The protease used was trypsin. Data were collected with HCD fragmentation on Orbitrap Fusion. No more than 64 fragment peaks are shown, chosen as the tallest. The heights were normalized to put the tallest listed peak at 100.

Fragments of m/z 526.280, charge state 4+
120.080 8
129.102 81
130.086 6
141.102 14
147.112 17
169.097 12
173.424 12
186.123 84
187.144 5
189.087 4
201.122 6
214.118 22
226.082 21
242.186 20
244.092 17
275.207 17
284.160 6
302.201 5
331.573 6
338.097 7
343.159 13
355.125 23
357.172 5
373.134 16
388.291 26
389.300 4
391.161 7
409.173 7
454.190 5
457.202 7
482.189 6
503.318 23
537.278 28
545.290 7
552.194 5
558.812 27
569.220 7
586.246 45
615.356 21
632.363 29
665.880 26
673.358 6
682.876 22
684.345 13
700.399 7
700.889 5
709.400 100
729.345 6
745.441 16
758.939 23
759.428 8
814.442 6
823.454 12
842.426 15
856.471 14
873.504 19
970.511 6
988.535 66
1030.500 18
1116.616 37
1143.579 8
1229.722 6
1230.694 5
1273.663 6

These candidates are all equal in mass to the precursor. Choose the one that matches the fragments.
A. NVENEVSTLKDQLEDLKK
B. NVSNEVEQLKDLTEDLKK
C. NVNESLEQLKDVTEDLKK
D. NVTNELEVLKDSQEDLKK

Candidate A.

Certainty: 0.99
Labelled peaks: {"y1-H2O": 129.102, "y1-NH3": 130.086, "y1": 147.112, "a2": 186.123, "internal ST": 189.087, "b2": 214.118, "internal EN-H2O": 226.082, "internal LK": 242.186, "internal EN": 244.092, "y2": 275.207, "b3": 343.159, "internal ENE-H2O": 355.125, "internal ENE": 373.134, "y3": 388.291, "b4": 457.202, "y4": 503.318, "y9++": 558.812, "b5-NH3": 569.220, "b5": 586.246, "y10++": 615.356, "y5": 632.363, "y11++": 665.880, "y12-H2O++": 700.399, "y12-NH3++": 700.889, "y12++": 709.400, "y6": 745.441, "y13++": 758.939, "y14-H2O++": 814.442, "y14++": 823.454, "y7-NH3": 856.471, "y7": 873.504, "y8-H2O": 970.511, "y8": 988.535, "y9": 1116.616, "y10": 1229.722}